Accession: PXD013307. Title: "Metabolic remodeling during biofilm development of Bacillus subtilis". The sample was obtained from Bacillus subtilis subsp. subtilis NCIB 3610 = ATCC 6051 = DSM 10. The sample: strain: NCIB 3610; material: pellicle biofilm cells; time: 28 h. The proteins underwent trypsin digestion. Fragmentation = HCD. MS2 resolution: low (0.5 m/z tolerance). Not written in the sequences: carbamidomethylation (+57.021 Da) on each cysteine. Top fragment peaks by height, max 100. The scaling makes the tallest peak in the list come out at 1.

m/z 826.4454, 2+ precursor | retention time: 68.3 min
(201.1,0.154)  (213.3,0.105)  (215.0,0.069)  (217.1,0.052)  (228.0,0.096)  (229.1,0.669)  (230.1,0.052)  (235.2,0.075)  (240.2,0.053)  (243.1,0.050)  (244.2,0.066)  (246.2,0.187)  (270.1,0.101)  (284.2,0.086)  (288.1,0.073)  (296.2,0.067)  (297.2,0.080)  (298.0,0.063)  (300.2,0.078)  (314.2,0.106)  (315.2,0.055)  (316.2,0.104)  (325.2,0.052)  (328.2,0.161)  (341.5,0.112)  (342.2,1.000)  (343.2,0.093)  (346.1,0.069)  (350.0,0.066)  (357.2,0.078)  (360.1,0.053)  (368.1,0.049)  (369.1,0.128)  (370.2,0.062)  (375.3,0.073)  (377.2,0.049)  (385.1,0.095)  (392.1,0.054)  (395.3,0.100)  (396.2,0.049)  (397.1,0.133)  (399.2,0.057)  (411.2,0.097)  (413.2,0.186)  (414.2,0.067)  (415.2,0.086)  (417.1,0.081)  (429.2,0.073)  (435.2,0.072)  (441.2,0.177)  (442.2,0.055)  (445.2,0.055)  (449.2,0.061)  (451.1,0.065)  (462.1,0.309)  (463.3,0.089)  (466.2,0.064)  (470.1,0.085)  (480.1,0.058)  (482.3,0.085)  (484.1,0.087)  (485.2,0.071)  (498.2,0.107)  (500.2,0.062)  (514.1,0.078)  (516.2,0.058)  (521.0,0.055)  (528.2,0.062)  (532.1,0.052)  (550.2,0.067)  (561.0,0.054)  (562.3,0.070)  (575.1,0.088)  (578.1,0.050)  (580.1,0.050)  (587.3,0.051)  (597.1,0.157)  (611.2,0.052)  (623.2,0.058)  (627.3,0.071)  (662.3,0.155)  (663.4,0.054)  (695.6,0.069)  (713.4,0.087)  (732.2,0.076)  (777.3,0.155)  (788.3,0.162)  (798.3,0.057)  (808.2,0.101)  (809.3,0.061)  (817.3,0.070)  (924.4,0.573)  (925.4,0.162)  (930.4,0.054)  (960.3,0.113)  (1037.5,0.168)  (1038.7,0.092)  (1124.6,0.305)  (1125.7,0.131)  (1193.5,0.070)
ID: IDLVSSIFDSISEVK (99%)
Formula: C74H122N16O26 | Monoisotopic mass: 1650.8716 Da | Precursor error: +2.8 ppm | Matched intensity: 47% | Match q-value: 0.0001 | Source protein: Cyclic-di-AMP phosphodiesterase PgpH (pgpH, P46344) | Position in protein: 99-113 | Order taken from the database: I1-D2, S10-I11, V14-K15
Interpreted peaks: 246.2 (y2+), 375.3 (y3+), 462.1 (y4+), 662.3 (y6+), 777.3 (y7+), 924.4 (y8+), 1037.5 (y9+), 1124.6 (y10+), 229.1 (b2+), 342.2 (b3+), 441.2 (b4+), 528.2 (b5+), 357.2 (y3-H2O+), 445.2 (y4-NH3+), 1193.5 (y11-H2O+), 201.1 (a2+), 314.2 (a3+), 413.2 (a4+), 587.3 (a6+), 442.2 (b4+ iso1), 463.3 (y4+ iso1), 663.4 (y6+ iso1), 925.4 (y8+ iso1), 1038.7 (y9+ iso1), 1125.7 (y10+ iso1)